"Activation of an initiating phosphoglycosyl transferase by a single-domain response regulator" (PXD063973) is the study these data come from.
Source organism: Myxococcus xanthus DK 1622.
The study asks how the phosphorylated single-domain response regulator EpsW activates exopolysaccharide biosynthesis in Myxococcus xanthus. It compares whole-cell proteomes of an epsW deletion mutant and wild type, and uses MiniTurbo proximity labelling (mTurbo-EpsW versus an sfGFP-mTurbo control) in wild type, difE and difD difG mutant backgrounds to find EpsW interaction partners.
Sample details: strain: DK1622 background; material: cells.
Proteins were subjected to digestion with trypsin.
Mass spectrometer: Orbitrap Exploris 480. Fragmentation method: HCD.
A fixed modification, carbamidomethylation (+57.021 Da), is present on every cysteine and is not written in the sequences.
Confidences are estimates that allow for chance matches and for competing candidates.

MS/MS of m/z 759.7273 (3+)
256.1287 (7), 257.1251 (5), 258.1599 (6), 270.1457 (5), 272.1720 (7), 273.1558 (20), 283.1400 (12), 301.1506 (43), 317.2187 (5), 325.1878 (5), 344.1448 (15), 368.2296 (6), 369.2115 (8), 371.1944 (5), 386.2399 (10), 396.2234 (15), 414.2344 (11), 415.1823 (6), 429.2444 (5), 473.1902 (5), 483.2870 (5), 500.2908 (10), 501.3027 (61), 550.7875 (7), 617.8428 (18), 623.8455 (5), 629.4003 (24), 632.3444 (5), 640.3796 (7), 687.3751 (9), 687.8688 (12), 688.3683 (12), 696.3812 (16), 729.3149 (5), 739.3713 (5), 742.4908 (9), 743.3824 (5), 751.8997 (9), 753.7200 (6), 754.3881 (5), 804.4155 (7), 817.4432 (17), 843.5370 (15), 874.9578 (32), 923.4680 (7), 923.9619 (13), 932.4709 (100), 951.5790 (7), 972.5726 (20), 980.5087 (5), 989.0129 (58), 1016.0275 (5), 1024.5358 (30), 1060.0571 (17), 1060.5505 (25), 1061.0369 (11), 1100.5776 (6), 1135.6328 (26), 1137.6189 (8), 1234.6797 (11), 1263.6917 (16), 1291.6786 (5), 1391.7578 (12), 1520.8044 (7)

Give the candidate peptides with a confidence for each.
GTAALDDLEQQYETLKPSGLK - very strong

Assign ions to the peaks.
  257.1251 QQ internal
  273.1558 a4+
  283.1400 b4-H2O+
  301.1506 b4+
  317.2187 y3+
  344.1448 LDD internal
  371.1944 LEQ internal
  386.2399 y4-H2O+
  396.2234 b5-H2O+
  414.2344 b5+
  415.1823 ALDD internal
  473.1902 DDLE internal
  483.2870 y5-H2O+
  501.3027 y5+
  623.8455 y11-NH3++
  629.4003 y6+
  632.3444 y11++
  687.3751 y12-H2O++
  687.8688 y12-NH3++
  688.3683 y12-NH3++ M+1
  696.3812 y12++
  739.3713 b8-H2O+
  742.4908 y7+
  751.8997 y13-H2O++
  753.7200 parent-H2O+++
  817.4432 y14++
  843.5370 y8+
  874.9578 y15++
  923.4680 y16-H2O++
  923.9619 y16-NH3++
  932.4709 y16++
  972.5726 y9+
  980.5087 y17-NH3++
  989.0129 y17++
  1016.0275 y18-NH3++
  1024.5358 y18++
  1060.0571 y19++
  1060.5505 y19++ M+1
  1135.6328 y10+
  1263.6917 y11+
  1391.7578 y12+
  1520.8044 y13+

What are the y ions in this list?
y3, y5, y6, y7, y8, y9, y10, y11, y12, y13, y14, y15, y16, y17, y18 and y19.

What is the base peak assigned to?
Peak at m/z 932.4709, assigned y16++: the last 16 residues (DDLEQQYETLKPSGLK), charge 2+.

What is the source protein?
Amidohydrolase family protein (MXAN_0094, Q1DG46), residues 120 to 140.

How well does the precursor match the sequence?
Since the calculated m/z is 759.7251, the error works out to +2.8 ppm.